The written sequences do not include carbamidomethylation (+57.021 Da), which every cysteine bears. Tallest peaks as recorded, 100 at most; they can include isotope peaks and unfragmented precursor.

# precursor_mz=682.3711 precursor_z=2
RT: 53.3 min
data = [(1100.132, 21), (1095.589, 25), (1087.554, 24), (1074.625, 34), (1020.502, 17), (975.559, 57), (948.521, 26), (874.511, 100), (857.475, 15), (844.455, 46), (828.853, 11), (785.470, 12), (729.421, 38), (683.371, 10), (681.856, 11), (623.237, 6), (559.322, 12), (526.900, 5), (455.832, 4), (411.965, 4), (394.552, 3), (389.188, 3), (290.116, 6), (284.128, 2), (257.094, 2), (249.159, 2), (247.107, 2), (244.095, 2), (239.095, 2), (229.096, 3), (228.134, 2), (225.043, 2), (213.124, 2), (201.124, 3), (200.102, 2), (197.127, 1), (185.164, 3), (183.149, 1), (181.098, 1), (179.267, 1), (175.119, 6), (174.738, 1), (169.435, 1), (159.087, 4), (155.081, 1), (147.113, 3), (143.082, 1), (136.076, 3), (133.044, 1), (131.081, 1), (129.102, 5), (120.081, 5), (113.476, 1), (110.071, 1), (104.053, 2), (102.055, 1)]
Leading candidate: TGMVTPVQVYLR
Confidence in the match: high, 90%
Modifications: none | Molecular formula: C61H102N16O17S | Error: -3.9 ppm | Backbone bonds with an ion: 4 of 11 | Organism: Chlamydomonas reinhardtii | Observed mass: 1362.728 Da
Fragment assignments: 104.05 (immonium M) | 131.08 (a2) | 136.08 (immonium Y) | 175.12 (y1) | 197.13 (internal-PV) | 201.12 (internal-VT) | 228.13 (internal-VQ) | 290.12 (b3) | 389.19 (b4) | 874.51 (y7) | 975.56 (y8) | 1074.63 (y9)

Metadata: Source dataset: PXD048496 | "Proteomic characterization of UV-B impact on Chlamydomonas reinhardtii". Derived from Chlamydomonas reinhardtii. Sample details: material: cells, membrane-enriched pellet; treatment: control (UV-B blocked); time: 16 h; medium: High Salt Medium. The peptides result from digestion with trypsin. Spectra were acquired on Q Exactive HF.